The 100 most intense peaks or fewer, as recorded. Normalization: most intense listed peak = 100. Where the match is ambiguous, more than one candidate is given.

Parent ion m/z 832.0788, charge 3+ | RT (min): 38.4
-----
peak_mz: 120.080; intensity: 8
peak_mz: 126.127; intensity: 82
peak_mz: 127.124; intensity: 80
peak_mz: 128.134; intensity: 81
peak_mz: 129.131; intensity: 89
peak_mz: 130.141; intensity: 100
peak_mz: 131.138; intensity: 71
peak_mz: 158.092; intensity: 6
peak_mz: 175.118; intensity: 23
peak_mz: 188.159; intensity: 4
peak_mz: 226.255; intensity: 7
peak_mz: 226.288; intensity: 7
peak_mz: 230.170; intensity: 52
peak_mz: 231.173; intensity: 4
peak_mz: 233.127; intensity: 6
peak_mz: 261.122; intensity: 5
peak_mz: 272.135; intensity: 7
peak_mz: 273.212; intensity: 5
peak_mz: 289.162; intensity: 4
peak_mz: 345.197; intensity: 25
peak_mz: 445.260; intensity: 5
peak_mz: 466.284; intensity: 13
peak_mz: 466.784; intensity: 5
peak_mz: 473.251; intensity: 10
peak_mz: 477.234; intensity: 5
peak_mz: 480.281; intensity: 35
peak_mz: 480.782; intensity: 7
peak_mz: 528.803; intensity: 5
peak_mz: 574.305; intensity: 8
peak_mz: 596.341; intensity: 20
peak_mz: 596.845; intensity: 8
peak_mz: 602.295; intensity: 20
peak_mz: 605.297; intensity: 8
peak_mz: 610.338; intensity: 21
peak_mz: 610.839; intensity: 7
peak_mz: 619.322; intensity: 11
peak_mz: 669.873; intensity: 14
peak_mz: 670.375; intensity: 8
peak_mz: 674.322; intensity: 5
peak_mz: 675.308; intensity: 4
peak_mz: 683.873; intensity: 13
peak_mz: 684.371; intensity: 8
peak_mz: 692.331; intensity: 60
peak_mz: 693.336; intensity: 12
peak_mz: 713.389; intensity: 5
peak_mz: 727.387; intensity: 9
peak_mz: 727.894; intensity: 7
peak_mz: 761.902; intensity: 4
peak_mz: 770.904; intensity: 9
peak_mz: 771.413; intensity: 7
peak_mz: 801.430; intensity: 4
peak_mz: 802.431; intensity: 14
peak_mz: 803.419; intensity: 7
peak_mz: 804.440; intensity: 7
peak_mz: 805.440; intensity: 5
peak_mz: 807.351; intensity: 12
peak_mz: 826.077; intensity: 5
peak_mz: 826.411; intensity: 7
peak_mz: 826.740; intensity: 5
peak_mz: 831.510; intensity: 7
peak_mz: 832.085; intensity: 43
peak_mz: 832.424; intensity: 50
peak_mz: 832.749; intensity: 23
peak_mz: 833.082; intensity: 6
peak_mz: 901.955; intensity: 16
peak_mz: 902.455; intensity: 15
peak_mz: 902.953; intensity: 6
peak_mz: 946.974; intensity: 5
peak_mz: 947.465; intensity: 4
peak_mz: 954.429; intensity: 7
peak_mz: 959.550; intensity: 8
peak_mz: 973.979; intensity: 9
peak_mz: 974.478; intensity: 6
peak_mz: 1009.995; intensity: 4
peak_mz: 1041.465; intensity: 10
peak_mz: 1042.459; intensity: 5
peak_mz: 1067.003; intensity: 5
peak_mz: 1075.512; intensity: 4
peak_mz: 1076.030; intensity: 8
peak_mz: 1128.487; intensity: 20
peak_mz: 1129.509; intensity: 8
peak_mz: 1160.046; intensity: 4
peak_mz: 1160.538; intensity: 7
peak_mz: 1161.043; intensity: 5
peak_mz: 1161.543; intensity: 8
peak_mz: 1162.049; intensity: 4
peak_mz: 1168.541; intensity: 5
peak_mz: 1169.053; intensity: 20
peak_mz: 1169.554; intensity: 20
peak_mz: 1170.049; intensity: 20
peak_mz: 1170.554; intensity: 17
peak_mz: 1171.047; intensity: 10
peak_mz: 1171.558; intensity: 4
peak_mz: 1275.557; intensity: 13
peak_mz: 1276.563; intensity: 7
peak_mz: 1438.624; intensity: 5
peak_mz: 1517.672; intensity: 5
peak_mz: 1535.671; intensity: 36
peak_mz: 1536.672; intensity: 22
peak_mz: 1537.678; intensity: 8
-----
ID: (tmt)-DQEK(tmt)PYFSSFDSGASTNR, probability 99%
Modified residues: a TMT 6/10/11-plex tag on the N-terminus and a TMT 6/10/11-plex tag on K4 | Formula: C103[13C]8H166N26[15N]2O37 | Monoisotopic mass: 2493.2178 Da | Mass error: -1.3 ppm | Intensity explained: 75% | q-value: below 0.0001 | From protein: Nucleoporin NUP42 (NUP42, O15504) | Position in protein: 74-91 | Taxon: Homo sapiens | Measured neutral mass: 2493.215 Da
Assigned peaks:
130.141	reporter ion
129.131	reporter ion
126.127	reporter ion
128.134	reporter ion
127.124	reporter ion
131.138	reporter ion
692.331	y7
230.170	whole tag
1535.671	y14
480.281	b4 2+
345.197	b1
175.118	y1
1536.672	y14 iso1
610.338	b6 2+
602.295	b3
1128.487	y11
901.955	b11 2+
902.455	b11 2+ iso1
1275.557	y12
683.873	b7 2+
693.336	y7 iso1
807.351	y8
1041.465	y10
473.251	b2
770.904	b9 2+
973.979	b13 2+
727.387	b8 2+
605.297	y6
684.371	b7 2+ iso1
1537.678	y14 iso2
120.080	immonium F
1161.543	b17 2+ iso2
574.305	a3
959.550	b4
771.413	b9 2+ iso1
480.782	b4 2+ iso1
1276.563	y12 iso1
272.135	y2-NH3
610.839	b6 2+ iso1
1160.538	b17 2+
826.411	parent-H2O 3+ iso1
954.429	y9
727.894	b8 2+ iso1
233.127	internal-PY-CO
158.092	y1-NH3
974.478	b13 2+ iso1
902.953	b11 2+ iso2
1161.043	b17 2+ iso1
826.740	parent-H2O 3+ iso2
1042.459	y10 iso1
477.234	y4
1438.624	y13
674.322	y7-H2O
261.122	internal-PY
1517.672	y14-H2O
946.974	y15 2+
1067.003	y17-NH3 2+
445.260	a2
528.803	b5 2+
826.077	parent-H2O 3+
761.902	b9-H2O 2+
1162.049	b17 2+ iso3
289.162	y2
231.173	whole tag iso1
675.308	y7-NH3
1075.512	y17 2+

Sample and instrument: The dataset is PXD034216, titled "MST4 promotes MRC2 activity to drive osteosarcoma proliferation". Organism of origin: Homo sapiens. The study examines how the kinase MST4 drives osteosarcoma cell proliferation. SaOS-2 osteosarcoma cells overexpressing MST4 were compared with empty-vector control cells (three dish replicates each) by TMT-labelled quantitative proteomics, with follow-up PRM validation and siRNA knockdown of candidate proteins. Recorded for this sample: strain: SaOS-2; material: osteosarcoma cells; tmt mix: MST4 overexpression and empty vector control, three replicates each. The digestion used trypsin. MS2 spectra: HCD, acquired on Orbitrap Fusion.